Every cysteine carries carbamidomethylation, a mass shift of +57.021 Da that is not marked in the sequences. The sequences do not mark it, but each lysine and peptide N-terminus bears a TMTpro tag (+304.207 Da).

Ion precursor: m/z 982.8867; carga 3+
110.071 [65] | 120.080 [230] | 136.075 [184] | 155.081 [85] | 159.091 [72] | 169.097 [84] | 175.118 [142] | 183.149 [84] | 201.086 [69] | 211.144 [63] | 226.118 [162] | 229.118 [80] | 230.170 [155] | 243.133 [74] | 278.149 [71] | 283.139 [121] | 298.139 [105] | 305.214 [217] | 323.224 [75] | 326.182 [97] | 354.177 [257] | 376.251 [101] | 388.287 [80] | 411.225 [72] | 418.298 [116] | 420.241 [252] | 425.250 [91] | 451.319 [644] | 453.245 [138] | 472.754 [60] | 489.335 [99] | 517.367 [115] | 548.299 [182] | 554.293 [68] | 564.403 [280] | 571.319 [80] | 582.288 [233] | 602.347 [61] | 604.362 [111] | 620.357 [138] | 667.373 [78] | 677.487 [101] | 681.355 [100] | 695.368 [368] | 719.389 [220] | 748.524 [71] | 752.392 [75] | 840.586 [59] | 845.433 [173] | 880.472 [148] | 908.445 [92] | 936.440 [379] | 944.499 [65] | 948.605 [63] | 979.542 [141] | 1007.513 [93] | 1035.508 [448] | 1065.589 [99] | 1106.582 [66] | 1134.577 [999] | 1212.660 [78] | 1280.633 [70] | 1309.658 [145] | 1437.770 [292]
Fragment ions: 451.32: y1 +K | 564.40: y2 +I | 677.49: y3 +L | 748.52: y4 +A | 948.61: y6 +AE | 376.25: b1 +A | 489.34: b2 +I | 604.36: b3 +D | 719.39: b4 +D | 936.44: b6 +GC | 1035.51: b7 +V | 1134.58: b8 +V | 908.45: a6 | 1007.51: a7 | 1106.58: a8 | 226.12: PGA internal | 283.14: PGAG internal | 354.18: PGAGA internal | 453.25: PGAGAV internal | 305.21: whole tag
Match: AIDDGCVVPGAGAVEVALAEALIK (99%)
PTMs: only the fixed ones; Chemical formula: C118[13C]14H222N28[15N]4O40S; Calculated mass: 2945.6393 Da; Precursor mass error: -0.3 ppm; Bond coverage: 12 of 23; From protein: T-complex protein 1 subunit zeta (Cct6a, P80317); Residues: 401-424; Neutral mass: 2945.638 Da; Specificity: one end was not made by the enzyme

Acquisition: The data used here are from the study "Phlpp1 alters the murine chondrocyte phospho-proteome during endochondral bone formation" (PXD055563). The origin of the sample is Mus musculus. Recorded for this sample: material: chondrocytes; extract: total protein (unenriched); fraction: 04. The protein sample was treated with trypsin for digestion. Measurements were performed with Orbitrap Fusion Lumos as the instrument.